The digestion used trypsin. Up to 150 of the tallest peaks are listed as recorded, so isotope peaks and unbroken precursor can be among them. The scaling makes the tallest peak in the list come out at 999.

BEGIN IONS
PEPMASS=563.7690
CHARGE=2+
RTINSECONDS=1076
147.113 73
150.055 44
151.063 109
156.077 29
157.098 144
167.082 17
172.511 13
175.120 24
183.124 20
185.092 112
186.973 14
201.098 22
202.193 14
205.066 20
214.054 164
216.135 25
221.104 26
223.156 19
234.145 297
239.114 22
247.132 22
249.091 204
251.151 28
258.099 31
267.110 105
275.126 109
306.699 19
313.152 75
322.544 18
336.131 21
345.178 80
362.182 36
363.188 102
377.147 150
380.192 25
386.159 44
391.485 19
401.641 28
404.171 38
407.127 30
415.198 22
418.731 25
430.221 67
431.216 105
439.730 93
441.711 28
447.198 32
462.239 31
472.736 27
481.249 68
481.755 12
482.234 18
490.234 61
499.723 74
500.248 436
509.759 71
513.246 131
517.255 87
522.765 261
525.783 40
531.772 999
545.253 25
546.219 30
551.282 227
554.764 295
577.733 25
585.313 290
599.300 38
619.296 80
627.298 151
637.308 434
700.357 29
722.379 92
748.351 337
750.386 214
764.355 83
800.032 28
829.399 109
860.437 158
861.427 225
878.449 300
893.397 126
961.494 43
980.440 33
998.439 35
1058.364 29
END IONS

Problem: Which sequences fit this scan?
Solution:
1. TM(+15.99)QIHHESK: very strong

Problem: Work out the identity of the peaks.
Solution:
m/z 147.113: y1
m/z 234.145: y2
m/z 363.188: y3
m/z 500.248: y4
m/z 637.308: y5
m/z 750.386: y6
m/z 878.449: y7
m/z 439.730: y7^2
m/z 513.246: y8^2
m/z 249.091: b2
m/z 377.147: b3
m/z 490.234: b4
m/z 627.298: b5
m/z 764.355: b6
m/z 893.397: b7
m/z 447.198: b7^2
m/z 980.440: b8
m/z 216.135: y2-H2O
m/z 345.178: y3-H2O
m/z 482.234: y4-H2O
m/z 619.296: y5-H2O
m/z 860.437: y7-H2O
m/z 861.427: y7-NH3
m/z 431.216: y7-NH3^2
m/z 961.494: y8-CH4SO
m/z 481.249: y8-CH4SO^2
m/z 185.092: b2-CH4SO
m/z 313.152: b3-CH4SO
m/z 700.357: b6-CH4SO
m/z 829.399: b7-CH4SO
m/z 462.239: a4
m/z 599.300: a5
m/z 531.772: precursor-CH4SO^2
m/z 554.764: precursor-H2O^2
m/z 223.156: int IH-CO
m/z 239.114: int HE-CO
m/z 247.132: int HH-CO
m/z 251.151: int IH
m/z 267.110: int HE
m/z 275.126: int HH
m/z 386.159: int HHE-H2O
m/z 404.171: int HHE
m/z 517.255: int IHHE
m/z 481.755: y8-CH4SO^2 M+1

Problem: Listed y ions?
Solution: y1, y2, y3, y4, y5, y6, y7 and y8.

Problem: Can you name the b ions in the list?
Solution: b2, b3, b4, b5, b6, b7 and b8.